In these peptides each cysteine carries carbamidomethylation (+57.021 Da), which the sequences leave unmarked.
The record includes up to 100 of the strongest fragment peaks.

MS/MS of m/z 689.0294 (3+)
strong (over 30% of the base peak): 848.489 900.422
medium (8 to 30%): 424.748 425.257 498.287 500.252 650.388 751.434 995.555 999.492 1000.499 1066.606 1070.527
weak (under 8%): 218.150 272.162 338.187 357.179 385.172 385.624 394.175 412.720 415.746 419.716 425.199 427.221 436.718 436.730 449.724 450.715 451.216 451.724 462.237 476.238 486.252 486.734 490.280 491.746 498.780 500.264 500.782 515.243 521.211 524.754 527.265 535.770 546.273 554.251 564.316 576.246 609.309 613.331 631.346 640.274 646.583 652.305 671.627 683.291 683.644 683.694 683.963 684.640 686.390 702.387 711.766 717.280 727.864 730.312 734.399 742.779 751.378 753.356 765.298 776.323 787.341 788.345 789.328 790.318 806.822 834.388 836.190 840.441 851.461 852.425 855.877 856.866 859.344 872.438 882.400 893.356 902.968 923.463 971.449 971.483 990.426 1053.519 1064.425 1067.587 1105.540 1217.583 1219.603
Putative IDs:
1) FTDHGATGLVAFPTGVLYAK: confident, 99%
PTMs: none
Elemental formula: C97H145N23O27
Theoretical neutral mass: 2064.0680 Da
Precursor mass error: -0.8 ppm
Backbone bonds with an ion: 10 of 19
Measured neutral mass: 2064.066 Da
Specificity: one end was not made by the enzyme
Residues the ladder does not order: F1-D3, H4-T7, G15-Y18, A19-K20
Annotated peaks: y2 at 218.150, y6 at 650.388, y7 at 751.434, y8 at 848.489, y8^2 at 424.748, y9 at 995.555, y9^2 at 498.287, y10 at 1066.606, y17^2 at 851.461, b7 at 730.312, b8 at 787.341, b8^2 at 394.175, b9 at 900.422, b9^2 at 450.715, b10 at 999.492, b10^2 at 500.252, b11 at 1070.527, b11^2 at 535.770, b12 at 1217.583, b12^2 at 609.309, y7-17 at 734.399, y8-18^2 at 415.746, b8-18^2 at 385.172, b9-18 at 882.400, b15-18^2 at 727.864, internal-TGL at 272.162, internal-PTGVLY at 631.346, b8+i at 788.345

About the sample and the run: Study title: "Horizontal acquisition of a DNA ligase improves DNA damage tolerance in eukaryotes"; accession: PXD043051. The material is from Adineta vaga. Sample conditions: material: whole animal soluble protein extract. Digestion protease: trypsin. Acquisition instrument: timsTOF Pro.